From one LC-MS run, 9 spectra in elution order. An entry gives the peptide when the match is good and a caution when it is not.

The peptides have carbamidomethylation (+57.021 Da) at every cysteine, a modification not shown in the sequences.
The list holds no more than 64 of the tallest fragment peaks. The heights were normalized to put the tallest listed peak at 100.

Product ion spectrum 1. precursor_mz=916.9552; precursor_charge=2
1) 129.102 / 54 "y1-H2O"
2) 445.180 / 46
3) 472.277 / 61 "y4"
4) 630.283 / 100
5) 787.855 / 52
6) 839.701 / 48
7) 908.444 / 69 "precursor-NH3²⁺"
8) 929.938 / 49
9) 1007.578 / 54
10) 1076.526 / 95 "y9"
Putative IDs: {"ENQEKKPYTDQPDIK": 0.60}

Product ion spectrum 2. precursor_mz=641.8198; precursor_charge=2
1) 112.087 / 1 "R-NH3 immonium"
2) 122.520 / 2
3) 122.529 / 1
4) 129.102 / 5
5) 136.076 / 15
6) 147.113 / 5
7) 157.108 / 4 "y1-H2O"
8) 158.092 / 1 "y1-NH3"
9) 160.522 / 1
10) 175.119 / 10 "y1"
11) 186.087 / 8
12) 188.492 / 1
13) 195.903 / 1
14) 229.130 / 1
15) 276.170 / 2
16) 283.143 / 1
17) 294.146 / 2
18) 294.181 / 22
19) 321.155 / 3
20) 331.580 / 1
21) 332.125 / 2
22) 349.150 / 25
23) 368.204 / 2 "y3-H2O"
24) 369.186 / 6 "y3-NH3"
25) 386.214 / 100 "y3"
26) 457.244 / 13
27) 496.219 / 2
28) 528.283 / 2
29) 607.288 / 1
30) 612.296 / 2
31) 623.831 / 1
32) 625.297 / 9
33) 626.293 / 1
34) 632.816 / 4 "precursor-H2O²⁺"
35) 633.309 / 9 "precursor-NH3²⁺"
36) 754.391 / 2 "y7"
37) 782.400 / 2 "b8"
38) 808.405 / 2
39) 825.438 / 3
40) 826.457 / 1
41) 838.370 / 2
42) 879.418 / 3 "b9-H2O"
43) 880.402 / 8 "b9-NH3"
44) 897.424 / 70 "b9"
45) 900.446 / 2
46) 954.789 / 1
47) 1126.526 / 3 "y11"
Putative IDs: {"RPGSMGPVDPNR": 0.90}
Calculated mass: 1281.6248 Da; Bond coverage: 5 of 11

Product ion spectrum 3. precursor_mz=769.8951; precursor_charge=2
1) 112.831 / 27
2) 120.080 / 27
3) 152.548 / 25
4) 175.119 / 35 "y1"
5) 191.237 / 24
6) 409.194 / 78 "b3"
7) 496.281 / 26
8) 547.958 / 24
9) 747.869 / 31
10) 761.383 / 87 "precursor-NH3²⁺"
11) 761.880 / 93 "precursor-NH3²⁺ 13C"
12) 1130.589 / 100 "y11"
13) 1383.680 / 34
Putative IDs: {"RHDTWPTASAAIGR": 0.60}

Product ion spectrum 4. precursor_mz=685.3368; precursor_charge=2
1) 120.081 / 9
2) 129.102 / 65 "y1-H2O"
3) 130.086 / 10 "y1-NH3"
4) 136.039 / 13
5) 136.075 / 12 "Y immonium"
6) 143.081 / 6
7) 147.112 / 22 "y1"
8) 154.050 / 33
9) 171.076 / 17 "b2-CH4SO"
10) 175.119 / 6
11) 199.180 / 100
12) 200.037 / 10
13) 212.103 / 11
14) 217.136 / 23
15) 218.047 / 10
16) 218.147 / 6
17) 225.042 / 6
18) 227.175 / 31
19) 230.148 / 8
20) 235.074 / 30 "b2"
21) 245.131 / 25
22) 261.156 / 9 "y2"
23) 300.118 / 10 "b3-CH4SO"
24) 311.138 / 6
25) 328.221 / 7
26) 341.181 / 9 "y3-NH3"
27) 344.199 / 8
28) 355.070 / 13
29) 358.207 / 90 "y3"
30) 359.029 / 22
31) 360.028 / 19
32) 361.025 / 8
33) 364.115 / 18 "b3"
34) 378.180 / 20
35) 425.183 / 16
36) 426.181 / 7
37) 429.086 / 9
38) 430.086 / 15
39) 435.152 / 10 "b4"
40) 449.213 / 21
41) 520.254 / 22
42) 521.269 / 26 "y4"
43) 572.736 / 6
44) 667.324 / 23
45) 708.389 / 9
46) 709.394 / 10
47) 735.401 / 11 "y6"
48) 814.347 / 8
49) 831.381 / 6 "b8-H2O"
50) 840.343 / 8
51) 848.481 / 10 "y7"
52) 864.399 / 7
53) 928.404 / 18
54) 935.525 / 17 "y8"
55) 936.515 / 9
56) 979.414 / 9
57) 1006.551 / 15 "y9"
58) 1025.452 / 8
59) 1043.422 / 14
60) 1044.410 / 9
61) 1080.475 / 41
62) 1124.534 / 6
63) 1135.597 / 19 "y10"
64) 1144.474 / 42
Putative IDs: {"SM[Oxidation]EASLTLYPNK": 0.99}
Calculated mass: 1368.6595 Da; Bond coverage: 9 of 11
Likely interfering peptide: LITDNM[Oxidation]FAACAK [z=2] - y2 218.147, b2 227.175, b3 328.221, y3 378.180, y4 449.213, y5 520.254, y6 667.324, y8 928.404, y9 1043.422, y10 1144.474

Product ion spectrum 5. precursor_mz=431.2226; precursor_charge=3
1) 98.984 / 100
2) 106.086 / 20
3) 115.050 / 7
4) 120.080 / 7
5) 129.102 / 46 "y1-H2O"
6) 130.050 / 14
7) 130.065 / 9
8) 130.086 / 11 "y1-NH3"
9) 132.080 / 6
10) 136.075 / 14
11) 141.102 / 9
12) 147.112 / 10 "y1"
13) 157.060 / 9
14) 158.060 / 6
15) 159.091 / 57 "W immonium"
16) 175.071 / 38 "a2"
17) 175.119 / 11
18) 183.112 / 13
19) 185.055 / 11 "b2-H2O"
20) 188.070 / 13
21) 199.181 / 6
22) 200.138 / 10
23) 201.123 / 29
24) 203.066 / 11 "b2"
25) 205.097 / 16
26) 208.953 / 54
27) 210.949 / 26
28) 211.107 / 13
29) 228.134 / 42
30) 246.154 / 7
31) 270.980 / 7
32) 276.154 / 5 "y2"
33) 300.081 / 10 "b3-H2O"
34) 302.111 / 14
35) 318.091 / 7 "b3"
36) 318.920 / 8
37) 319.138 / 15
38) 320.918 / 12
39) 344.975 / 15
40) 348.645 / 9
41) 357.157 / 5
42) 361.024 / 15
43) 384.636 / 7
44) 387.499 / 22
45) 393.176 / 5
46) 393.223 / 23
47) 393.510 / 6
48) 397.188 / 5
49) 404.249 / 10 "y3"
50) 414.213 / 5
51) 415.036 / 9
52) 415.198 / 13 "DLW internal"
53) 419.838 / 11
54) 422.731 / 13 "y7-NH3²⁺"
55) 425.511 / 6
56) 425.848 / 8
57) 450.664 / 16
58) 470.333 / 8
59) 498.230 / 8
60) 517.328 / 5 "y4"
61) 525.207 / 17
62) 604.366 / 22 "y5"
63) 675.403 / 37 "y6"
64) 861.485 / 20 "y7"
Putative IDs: {"DSDLWASIKEK": 0.99}
Calculated mass: 1290.6456 Da; Bond coverage: 9 of 10

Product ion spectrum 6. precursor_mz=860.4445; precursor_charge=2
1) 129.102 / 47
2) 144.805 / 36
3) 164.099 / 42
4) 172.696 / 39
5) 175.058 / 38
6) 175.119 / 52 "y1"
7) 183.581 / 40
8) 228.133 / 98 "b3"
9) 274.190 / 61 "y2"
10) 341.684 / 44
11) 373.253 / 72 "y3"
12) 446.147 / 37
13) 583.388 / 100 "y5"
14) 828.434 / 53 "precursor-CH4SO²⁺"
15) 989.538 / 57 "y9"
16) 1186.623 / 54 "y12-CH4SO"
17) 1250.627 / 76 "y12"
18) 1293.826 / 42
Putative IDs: {"LGGLEGGM[Oxidation]TTGM[Oxidation]PIVVR": 0.90}
Calculated mass: 1718.8695 Da; Bond coverage: 7 of 16

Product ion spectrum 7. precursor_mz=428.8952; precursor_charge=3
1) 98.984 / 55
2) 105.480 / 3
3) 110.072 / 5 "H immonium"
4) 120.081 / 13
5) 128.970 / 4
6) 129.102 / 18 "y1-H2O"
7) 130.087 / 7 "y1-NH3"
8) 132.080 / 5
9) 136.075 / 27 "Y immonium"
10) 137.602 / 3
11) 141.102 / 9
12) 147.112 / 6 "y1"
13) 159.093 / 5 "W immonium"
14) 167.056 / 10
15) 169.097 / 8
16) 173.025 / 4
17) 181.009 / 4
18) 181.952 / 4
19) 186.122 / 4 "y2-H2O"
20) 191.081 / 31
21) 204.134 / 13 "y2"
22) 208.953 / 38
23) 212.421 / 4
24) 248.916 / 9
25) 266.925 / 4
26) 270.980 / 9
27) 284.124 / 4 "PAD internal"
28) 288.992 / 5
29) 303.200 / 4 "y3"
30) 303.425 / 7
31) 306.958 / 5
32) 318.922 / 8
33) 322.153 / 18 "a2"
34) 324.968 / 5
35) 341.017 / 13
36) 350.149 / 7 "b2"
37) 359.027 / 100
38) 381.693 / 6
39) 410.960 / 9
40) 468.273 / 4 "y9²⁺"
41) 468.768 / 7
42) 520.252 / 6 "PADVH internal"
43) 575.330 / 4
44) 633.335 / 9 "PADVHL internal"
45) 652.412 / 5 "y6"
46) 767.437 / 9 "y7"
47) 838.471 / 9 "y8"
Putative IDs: {"YWPADVHLVGK": 0.99}
Calculated mass: 1283.6663 Da; Bond coverage: 7 of 10

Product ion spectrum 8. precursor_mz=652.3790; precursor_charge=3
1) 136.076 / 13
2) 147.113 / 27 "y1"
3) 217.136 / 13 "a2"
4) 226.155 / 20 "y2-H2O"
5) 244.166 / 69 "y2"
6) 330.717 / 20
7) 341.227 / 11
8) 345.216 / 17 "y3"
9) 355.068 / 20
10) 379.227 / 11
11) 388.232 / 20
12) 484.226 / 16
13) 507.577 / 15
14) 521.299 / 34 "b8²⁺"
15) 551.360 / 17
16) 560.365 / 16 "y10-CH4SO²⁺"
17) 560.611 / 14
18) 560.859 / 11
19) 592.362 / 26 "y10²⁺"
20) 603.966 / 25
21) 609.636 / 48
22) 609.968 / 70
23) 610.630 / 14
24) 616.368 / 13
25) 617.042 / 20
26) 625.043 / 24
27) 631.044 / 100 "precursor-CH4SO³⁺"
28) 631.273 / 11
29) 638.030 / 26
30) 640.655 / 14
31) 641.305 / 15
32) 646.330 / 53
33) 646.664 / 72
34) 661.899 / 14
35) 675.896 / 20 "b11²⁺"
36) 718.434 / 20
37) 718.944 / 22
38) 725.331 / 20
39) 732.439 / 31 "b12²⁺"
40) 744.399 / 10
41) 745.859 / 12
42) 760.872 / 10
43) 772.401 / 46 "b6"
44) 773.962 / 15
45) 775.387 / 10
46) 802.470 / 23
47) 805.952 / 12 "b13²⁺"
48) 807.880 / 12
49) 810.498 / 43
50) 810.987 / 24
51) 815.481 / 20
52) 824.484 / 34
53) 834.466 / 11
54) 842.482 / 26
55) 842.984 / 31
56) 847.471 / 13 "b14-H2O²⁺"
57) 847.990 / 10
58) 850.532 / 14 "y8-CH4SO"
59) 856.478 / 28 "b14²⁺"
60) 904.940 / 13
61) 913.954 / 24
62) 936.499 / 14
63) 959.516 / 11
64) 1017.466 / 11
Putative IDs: {"MLLREEIRPLVIM[Oxidation]TPK": 0.90}
Calculated mass: 1954.1108 Da; Bond coverage: 7 of 15

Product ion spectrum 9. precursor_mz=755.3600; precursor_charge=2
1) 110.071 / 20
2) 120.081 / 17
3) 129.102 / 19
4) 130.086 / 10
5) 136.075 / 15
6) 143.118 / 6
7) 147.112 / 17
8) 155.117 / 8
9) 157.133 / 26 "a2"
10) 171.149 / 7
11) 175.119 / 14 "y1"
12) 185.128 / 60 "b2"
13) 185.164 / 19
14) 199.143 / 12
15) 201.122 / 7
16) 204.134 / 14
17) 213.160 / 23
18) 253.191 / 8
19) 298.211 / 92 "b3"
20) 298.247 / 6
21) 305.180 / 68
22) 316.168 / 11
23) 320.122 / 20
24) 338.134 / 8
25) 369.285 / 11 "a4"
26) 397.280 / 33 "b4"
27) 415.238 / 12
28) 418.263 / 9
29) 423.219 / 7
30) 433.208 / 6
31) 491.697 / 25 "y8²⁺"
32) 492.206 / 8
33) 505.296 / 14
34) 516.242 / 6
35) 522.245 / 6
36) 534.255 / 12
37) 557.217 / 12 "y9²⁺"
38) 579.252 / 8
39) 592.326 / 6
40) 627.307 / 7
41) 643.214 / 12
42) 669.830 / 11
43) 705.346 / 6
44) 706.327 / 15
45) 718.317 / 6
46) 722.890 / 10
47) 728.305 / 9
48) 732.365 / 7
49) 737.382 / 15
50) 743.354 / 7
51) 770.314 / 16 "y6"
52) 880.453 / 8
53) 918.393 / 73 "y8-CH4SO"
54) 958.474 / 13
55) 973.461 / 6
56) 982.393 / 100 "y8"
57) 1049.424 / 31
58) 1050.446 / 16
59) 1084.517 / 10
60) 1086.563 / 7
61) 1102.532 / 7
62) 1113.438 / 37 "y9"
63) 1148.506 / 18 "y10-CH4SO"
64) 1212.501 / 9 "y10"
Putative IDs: {"AILVMPDTM[Oxidation]SMER": 0.50, "AILVMPDTMSM[Oxidation]ER": 0.45}
Same sequence; the site is what is uncertain.

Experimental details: Species of origin: Bacillus atrophaeus ATCC 9372. Recorded for this sample: strain: ATCC 9372; material: spores; extract: SDS-PAGE single band, trypsin digest. Protein cleavage by trypsin. Which instrument? Q Exactive HF.